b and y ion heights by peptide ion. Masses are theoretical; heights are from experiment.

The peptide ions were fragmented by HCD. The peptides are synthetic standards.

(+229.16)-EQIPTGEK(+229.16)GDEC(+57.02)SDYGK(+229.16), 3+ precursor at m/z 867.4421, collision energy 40
| 359.213 | 42.0 | b1
| 376.276 | 13.0 | y1
| 433.297 | 17.0 | y2
| 487.271 | 100.0 | b2
| 596.361 | 35.0 | y3
| 600.355 | 34.0 | b3
| 671.393 | 3.0 | b8^2+
| 697.408 | 2.0 | b4
| 711.387 | 7.0 | y4
| 757.417 | 10.0 | b10^2+
| 798.419 | 8.0 | y5
| 808.903 | 5.0 | y10^2+
| 821.938 | 2.0 | b11^2+
| 855.477 | 2.0 | b6
| 901.953 | 3.0 | b12^2+
| 945.469 | 1.0 | b13^2+
| 952.459 | 2.0 | y13^2+
| 958.450 | 8.0 | y6
| 984.520 | 4.0 | b7
| 1000.985 | 18.0 | y14^2+
| 1002.983 | 6.0 | b14^2+
| 1057.527 | 3.0 | y15^2+
| 1087.493 | 10.0 | y7
| 1202.520 | 3.0 | y8
| 1259.541 | 7.0 | y9

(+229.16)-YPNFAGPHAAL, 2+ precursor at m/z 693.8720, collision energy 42
| 132.102 | 2.0 | y1
| 203.139 | 2.0 | y2
| 393.234 | 85.0 | b1
| 411.235 | 5.0 | y4
| 490.286 | 3.0 | b2
| 508.288 | 3.0 | y5
| 557.288 | 15.0 | b8^2+
| 565.309 | 2.0 | y6
| 592.806 | 1.0 | b9^2+
| 604.329 | 68.0 | b3
| 751.398 | 42.0 | b4
| 822.435 | 29.0 | b5
| 879.456 | 100.0 | b6
| 976.509 | 2.0 | b7

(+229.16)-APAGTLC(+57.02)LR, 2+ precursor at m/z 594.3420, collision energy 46
| 175.119 | 100.0 | y1
| 281.163 | 6.0 | y4^2+
| 288.203 | 19.0 | y2
| 301.207 | 90.0 | b1
| 398.260 | 5.0 | b2
| 444.242 | 2.0 | y8^2+
| 448.234 | 11.0 | y3
| 469.297 | 19.0 | b3
| 526.319 | 34.0 | b4
| 561.318 | 8.0 | y4
| 627.366 | 52.0 | b5
| 719.387 | 11.0 | y6
| 740.450 | 11.0 | b6
| 790.424 | 12.0 | y7
| 887.477 | 33.0 | y8
| 900.481 | 2.0 | b7

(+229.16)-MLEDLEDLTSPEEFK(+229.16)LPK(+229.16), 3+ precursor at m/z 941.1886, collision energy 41
| 361.211 | 42.0 | b1
| 376.276 | 26.0 | y1
| 472.339 | 8.0 | y4^2+
| 473.328 | 100.0 | y2
| 474.295 | 18.0 | b2
| 545.873 | 10.0 | y5^2+
| 586.413 | 17.0 | y3
| 603.337 | 21.0 | b3
| 610.394 | 6.0 | y6^2+
| 718.364 | 86.0 | b4
| 723.442 | 16.0 | y8^2+
| 766.958 | 6.0 | y9^2+
| 817.482 | 2.0 | y10^2+
| 831.448 | 24.0 | b5
| 874.024 | 4.0 | y11^2+
| 931.537 | 2.0 | y12^2+
| 943.670 | 5.0 | y4
| 960.491 | 17.0 | b6
| 1075.518 | 56.0 | b7
| 1090.739 | 4.0 | y5
| 1118.577 | 4.0 | b15^2+
| 1188.602 | 11.0 | b8
| 1219.781 | 2.0 | y6
| 1289.650 | 6.0 | b9
| 1376.682 | 3.0 | b10
| 1445.877 | 6.0 | y8
| 1532.909 | 2.0 | y9
| 1633.957 | 1.0 | y10

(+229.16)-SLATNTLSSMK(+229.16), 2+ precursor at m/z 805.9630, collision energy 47
| 317.202 | 100.0 | b1
| 376.276 | 71.0 | y1
| 430.286 | 55.0 | b2
| 501.323 | 37.0 | b3
| 507.316 | 13.0 | y2
| 594.348 | 7.0 | y3
| 602.371 | 25.0 | b4
| 681.380 | 11.0 | y4
| 716.414 | 35.0 | b5
| 794.464 | 5.0 | y5
| 817.462 | 15.0 | b6
| 895.512 | 4.0 | y6